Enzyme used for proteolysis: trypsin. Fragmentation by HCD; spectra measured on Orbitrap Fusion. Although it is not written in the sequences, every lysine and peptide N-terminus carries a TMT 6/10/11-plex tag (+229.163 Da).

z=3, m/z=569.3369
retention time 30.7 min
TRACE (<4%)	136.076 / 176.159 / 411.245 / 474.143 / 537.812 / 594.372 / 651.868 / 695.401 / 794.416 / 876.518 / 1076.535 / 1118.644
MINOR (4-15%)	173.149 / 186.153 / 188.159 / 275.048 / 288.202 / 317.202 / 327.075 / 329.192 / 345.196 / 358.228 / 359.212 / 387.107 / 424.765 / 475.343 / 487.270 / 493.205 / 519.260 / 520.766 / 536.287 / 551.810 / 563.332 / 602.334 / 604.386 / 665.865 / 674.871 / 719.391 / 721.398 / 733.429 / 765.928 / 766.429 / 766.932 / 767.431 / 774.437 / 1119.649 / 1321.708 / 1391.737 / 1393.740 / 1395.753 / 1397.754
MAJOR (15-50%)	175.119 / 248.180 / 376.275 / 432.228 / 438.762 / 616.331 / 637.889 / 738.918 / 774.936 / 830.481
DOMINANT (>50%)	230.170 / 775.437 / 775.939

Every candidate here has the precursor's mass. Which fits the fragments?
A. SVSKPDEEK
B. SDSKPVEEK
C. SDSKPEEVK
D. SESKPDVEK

C fits best.

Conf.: almost certain
Ions assigned:
230.170  whole tag
830.481  y5
432.228  b2
637.889  y7++
376.275  y1
616.331  b7++
438.762  b4++
475.343  y2
604.386  y3
551.810  b6++
317.202  b1
665.865  b8++
519.260  b3
733.429  y4
563.332  prec-H2O+++
695.401  y8++
594.372  y6++
876.518  b4